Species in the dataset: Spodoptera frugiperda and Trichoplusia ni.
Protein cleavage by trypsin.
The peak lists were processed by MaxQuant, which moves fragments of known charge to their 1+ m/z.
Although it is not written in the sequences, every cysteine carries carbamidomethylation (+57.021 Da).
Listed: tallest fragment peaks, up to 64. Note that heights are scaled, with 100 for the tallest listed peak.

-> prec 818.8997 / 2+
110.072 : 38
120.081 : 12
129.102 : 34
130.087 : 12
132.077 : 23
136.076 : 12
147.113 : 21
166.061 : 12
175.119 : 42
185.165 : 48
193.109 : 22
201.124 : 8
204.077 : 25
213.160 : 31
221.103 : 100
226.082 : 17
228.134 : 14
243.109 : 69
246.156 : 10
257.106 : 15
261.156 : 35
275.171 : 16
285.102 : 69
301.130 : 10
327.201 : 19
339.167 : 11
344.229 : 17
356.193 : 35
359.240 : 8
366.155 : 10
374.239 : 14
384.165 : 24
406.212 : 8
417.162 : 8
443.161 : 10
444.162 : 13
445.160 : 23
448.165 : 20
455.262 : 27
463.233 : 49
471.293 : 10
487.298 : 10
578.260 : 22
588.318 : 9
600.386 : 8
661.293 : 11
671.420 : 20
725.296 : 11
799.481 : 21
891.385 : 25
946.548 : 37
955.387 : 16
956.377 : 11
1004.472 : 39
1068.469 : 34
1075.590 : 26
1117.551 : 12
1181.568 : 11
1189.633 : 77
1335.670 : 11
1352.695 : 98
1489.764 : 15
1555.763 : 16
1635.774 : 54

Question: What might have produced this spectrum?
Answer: M[Oxidation]HYNEFQALQLAR (confidence 0.99)

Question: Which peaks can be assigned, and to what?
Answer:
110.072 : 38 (imm. H)
120.081 : 12 (imm. F)
129.102 : 34 (?)
130.087 : 12 (?)
132.077 : 23 (?)
136.076 : 12 (imm. Y)
147.113 : 21 (?)
166.061 : 12 (?)
175.119 : 42 (y1)
185.165 : 48 (?)
193.109 : 22 (?)
201.124 : 8 (?)
204.077 : 25 (?)
213.160 : 31 (?)
221.103 : 100 (b2-CH4SO)
226.082 : 17 (?)
228.134 : 14 (?)
243.109 : 69 (?)
246.156 : 10 (y2)
257.106 : 15 (a2)
261.156 : 35 (?)
275.171 : 16 (?)
285.102 : 69 (b2)
301.130 : 10 (?)
327.201 : 19 (?)
339.167 : 11 (?)
344.229 : 17 (?)
356.193 : 35 (?)
359.240 : 8 (y3)
366.155 : 10 (?)
374.239 : 14 (?)
384.165 : 24 (b3-CH4SO)
406.212 : 8 (?)
417.162 : 8 (?)
443.161 : 10 (?)
444.162 : 13 (?)
445.160 : 23 (?)
448.165 : 20 (b3)
455.262 : 27 (?)
463.233 : 49 (?)
471.293 : 10 (?)
487.298 : 10 (y4)
578.260 : 22 (?)
588.318 : 9 (?)
600.386 : 8 (y5)
661.293 : 11 (?)
671.420 : 20 (y6)
725.296 : 11 (?)
799.481 : 21 (y7)
891.385 : 25 (?)
946.548 : 37 (y8)
955.387 : 16 (?)
956.377 : 11 (?)
1004.472 : 39 (?)
1068.469 : 34 (?)
1075.590 : 26 (y9)
1117.551 : 12 (?)
1181.568 : 11 (?)
1189.633 : 77 (y10)
1335.670 : 11 (y11-NH3)
1352.695 : 98 (y11)
1489.764 : 15 (y12)
1555.763 : 16 (?)
1635.774 : 54 (?)

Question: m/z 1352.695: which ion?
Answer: m/z 1352.695 is identified as y11, representing the last 11 residues (YNEFQALQLAR), charge 1+.

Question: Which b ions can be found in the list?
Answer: b2 and b3.